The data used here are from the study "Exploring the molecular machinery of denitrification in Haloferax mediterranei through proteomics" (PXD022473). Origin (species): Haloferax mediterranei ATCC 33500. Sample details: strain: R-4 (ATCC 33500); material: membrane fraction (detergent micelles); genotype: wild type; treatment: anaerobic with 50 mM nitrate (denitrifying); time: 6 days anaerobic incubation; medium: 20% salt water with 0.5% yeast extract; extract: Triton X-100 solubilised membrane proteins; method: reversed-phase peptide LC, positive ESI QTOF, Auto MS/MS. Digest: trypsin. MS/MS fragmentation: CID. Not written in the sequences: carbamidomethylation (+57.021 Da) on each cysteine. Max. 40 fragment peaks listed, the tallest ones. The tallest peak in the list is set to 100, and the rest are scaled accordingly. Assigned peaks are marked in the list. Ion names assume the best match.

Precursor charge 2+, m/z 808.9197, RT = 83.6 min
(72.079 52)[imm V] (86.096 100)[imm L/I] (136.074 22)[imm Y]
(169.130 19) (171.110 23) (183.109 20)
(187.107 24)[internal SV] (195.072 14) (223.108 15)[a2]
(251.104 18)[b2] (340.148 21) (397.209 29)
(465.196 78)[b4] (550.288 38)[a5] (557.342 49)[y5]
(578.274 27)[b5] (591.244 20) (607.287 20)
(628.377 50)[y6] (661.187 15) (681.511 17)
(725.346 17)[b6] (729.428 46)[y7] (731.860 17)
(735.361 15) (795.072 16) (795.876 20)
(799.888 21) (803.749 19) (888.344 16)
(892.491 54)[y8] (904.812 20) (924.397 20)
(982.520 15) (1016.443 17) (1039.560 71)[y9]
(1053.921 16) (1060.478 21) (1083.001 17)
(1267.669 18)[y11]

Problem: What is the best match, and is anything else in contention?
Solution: YSVDIFYTAPTAIR, 99%